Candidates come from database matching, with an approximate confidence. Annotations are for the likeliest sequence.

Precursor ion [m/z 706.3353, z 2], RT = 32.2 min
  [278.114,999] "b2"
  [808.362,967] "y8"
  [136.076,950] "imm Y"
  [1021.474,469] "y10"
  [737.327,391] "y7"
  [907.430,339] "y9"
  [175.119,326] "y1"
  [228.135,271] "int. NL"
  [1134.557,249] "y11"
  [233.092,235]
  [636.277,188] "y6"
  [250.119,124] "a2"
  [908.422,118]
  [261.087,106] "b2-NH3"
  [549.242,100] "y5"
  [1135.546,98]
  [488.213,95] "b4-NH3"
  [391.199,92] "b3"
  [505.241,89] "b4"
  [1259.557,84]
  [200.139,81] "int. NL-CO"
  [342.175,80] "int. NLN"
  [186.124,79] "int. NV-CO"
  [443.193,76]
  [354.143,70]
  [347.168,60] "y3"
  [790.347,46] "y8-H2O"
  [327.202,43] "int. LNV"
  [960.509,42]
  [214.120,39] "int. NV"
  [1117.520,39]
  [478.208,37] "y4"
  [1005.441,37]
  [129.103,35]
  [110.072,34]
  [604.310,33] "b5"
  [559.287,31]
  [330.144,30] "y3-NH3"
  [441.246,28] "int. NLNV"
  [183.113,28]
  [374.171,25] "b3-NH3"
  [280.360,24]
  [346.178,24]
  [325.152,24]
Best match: YNLNVATSAMGDR
ID confidence: 99%
Mods: none; Formula: C58H94N18O21S; Monoisotopic mass: 1410.6562 Da; Share of listed intensity explained: 86%; Backbone bonds with an ion: 10 of 12; Protein match: Glycerol 3-phosphate permease (glp, Q1D8Z1); Location: 62-74; Protein's organism: Myxococcus xanthus; Measured neutral mass: 1410.656 Da; Residues whose order the peaks leave open: Y1-N2, G11-D12

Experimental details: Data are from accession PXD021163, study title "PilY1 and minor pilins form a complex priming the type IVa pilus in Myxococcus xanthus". Species of origin: Myxococcus xanthus DK 1622. Sample conditions: strain: DK1622 derivative. The proteins had been digested by trypsin. MS instrument: Q Exactive.